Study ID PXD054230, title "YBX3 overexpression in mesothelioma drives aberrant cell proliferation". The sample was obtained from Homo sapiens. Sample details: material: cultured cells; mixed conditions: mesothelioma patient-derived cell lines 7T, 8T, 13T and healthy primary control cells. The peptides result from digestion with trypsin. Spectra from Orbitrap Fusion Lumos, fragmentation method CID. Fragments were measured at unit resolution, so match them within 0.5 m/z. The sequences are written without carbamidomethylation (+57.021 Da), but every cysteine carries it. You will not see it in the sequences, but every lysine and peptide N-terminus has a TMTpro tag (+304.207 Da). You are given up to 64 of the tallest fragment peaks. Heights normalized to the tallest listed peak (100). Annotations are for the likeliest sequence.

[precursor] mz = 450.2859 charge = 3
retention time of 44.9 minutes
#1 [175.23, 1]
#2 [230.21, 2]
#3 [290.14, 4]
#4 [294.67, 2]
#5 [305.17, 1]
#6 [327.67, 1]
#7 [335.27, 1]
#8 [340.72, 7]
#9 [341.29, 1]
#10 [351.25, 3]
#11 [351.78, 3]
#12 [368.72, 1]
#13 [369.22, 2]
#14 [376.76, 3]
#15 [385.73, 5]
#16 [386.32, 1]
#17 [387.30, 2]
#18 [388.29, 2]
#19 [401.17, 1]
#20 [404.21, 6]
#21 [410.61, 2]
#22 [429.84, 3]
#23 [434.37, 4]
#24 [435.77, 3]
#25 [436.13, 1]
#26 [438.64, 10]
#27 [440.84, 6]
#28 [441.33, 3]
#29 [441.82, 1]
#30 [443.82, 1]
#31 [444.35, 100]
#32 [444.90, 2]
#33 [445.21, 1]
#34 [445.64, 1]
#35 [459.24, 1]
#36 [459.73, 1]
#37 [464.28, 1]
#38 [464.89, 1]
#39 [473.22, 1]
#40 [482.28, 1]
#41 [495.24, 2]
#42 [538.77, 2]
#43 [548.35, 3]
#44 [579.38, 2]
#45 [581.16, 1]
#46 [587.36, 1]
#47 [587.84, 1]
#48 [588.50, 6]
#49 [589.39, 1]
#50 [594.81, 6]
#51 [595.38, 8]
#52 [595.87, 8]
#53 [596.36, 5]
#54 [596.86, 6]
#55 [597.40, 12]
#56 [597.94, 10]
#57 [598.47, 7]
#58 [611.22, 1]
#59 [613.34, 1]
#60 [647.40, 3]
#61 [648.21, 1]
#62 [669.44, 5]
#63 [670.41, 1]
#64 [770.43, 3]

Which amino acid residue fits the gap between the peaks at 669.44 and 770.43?
The two peaks differ by 100.99; this matches threonine (T), residue mass 101.05.

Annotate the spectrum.
579.38 (y2 +QK); 340.72 (y3^2+ +T); 404.21 (b1 +V); 669.44 (b4 +PPA); 770.43 (b5 +T); 385.73 (b5^2+); 434.37 (y1-17); 444.35 (parent-18^3+); 670.41 (b4 M+1)

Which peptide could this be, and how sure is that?
VPPATQK, probability 0.85

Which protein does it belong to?
Putative protein FAM10A5 (ST13P5, Q8NFI4), residues 42 to 48 (other genes whose proteins hold it: 1).

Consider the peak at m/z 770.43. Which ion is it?
That peak, m/z 770.43, is b5: the first 5 residues (VPPAT), charge 1+.